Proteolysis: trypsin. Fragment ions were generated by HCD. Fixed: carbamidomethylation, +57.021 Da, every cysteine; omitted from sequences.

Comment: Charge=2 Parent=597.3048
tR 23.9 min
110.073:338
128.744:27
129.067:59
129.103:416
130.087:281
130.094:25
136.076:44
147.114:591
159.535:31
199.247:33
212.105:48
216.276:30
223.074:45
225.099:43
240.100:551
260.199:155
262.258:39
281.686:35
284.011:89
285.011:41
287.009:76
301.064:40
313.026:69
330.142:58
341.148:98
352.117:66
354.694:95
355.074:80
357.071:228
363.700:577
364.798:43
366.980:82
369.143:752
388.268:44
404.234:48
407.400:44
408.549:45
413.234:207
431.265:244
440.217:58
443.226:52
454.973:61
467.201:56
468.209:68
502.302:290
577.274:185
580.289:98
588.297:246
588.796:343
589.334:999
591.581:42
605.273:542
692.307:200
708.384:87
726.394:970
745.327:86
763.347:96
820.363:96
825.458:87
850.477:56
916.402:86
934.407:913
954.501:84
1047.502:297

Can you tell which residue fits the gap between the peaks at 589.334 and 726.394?
A gap of 137.060 fits histidine (H), residue mass 137.059.

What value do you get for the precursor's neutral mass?
With 1.00728 as the proton mass, (m/z − 1.00728) × 2 = 1192.595 Da.

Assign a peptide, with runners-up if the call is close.
(-17.03)-QQEVHSAGNIK
Posterior probability: 99%

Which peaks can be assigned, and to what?
110.073 is imm. H | 129.067 is AG internal | 129.103 is y1-H2O+ | 130.087 is y1-NH3+ | 147.114 is y1+ | 212.105 is a2+ | 223.074 is b2-NH3+ | 225.099 is HS internal | 240.100 is b2+ | 260.199 is y2+ | 330.142 is SAGN internal | 341.148 is a3+ | 352.117 is b3-NH3+ | 354.694 is y7-H2O++ | 363.700 is y7++ | 369.143 is b3+ | 404.234 is y8-H2O++ | 413.234 is y8++ | 431.265 is y4+ | 440.217 is a4+ | 468.209 is b4+ | 502.302 is y5+ | 577.274 is a5+ | 588.297 is parent-H2O++ | 588.796 is parent-NH3++ | 589.334 is y6+ | 605.273 is b5+ | 692.307 is b6+ | 708.384 is y7-H2O+ | 726.394 is y7+ | 745.327 is b7-H2O+ | 763.347 is b7+ | 820.363 is b8+ | 825.458 is y8+ | 916.402 is b9-H2O+ | 934.407 is b9+ | 954.501 is y9+ | 1047.502 is b10+

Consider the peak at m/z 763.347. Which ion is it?
m/z: 763.347 | Ion: b7+ | Description: the first 7 residues (QQEVHSA), charge 1+